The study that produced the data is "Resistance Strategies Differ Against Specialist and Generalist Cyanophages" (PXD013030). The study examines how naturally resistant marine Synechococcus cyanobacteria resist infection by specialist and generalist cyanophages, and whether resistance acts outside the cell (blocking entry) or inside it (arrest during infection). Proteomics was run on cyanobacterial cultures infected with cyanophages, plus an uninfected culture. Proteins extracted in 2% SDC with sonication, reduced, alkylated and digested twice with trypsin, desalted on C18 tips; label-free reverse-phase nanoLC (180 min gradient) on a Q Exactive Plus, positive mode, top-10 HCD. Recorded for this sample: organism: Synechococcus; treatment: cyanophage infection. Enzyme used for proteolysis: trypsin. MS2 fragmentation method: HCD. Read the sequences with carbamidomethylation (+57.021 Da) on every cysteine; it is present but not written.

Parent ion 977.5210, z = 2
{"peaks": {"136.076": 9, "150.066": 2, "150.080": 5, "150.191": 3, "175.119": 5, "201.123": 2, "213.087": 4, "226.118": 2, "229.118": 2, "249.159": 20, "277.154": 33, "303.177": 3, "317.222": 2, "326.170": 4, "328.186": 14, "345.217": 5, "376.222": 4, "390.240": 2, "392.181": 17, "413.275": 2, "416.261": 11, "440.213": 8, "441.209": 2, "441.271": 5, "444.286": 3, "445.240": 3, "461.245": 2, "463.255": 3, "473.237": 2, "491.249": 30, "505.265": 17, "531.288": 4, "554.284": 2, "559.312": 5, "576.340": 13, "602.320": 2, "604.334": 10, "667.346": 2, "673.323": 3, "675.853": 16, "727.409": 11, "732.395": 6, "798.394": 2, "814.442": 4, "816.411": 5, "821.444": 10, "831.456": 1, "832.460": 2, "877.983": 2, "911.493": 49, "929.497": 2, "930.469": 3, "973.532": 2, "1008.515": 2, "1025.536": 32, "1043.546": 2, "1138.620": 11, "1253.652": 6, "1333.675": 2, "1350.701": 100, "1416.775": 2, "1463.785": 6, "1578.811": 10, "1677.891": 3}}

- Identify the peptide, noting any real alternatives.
  YLVDLPDINPSPVDLQR
Match confidence: very strong

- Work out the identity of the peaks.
  175.119 → y1
303.177 → y2
416.261 → y3
531.288 → y4
727.409 → y6
814.442 → y7
911.493 → y8
1025.536 → y9
1138.620 → y10
1253.652 → y11
1350.701 → y12
675.853 → y12++
1463.785 → y13
732.395 → y13++
1578.811 → y14
1677.891 → y15
277.154 → b2
376.222 → b3
491.249 → b4
604.334 → b5
816.411 → b7
929.497 → b8
1043.546 → b9
1008.515 → y9-NH3
1333.675 → y12-NH3
667.346 → y12-NH3++
473.237 → b4-H2O
249.159 → a2
463.255 → a4
576.340 → a5
201.123 → int(DL-CO)
213.087 → int(PD)
229.118 → int(DL)
326.170 → int(DLP)
328.186 → int(LVD)
440.213 → int(PDIN)
441.271 → int(LVDL)
136.076 → Y immonium